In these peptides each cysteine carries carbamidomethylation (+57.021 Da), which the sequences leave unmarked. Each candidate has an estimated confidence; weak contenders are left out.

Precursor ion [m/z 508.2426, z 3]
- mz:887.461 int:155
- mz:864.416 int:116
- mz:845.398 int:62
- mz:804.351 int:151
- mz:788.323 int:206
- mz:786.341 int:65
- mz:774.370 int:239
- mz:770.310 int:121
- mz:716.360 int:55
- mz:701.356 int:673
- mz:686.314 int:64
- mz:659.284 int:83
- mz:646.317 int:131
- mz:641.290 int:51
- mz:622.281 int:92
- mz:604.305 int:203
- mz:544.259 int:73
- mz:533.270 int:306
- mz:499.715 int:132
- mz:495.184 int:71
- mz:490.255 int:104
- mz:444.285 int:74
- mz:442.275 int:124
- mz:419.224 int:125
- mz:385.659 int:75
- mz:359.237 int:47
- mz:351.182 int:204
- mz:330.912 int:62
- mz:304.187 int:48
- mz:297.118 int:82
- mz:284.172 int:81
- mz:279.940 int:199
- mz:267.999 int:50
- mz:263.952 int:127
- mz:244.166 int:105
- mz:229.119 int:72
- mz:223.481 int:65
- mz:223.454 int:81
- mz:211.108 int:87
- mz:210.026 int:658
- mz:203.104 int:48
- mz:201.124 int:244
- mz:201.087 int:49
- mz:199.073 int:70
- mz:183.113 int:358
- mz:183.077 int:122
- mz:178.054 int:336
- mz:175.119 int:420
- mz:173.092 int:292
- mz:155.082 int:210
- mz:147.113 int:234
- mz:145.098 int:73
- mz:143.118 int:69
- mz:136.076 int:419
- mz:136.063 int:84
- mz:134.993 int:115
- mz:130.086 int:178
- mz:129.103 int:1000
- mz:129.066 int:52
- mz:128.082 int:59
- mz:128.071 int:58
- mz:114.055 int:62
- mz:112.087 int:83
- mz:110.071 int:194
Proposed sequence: EANTDKYPANSNAK (confident, 99%)
Formula: C63H99N19O25
Bonds covered: 7 of 13
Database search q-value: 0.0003
Taxon: Saccharomyces cerevisiae
Assignments: {"129.103": "y(1)-18", "701.356": "y(7)", "136.076": "immonium Y", "533.270": "y(5)", "173.092": "a(2)", "201.124": "y(2)-17", "147.113": "y(1)", "351.182": "y(7)^2", "604.305": "y(6)", "130.086": "y(1)-17", "804.351": "b(7)-18", "419.224": "y(4)", "183.077": "b(2)-18", "864.416": "y(8)", "297.118": "b(3)-18", "641.290": "b(6)-18", "201.087": "b(2)"}

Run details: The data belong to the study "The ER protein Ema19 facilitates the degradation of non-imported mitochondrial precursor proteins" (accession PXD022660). Species in the dataset: Chlamydomonas reinhardtii and Saccharomyces cerevisiae. Sample details: material: cell lysate; medium: full medium with 2% glucose; extract: GFP-Trap co-immunoprecipitation, on-bead tryptic digest. For digestion, trypsin was used. Measured on Q Exactive HF. The software merged each recognised isotope cluster into one peak at charge 1.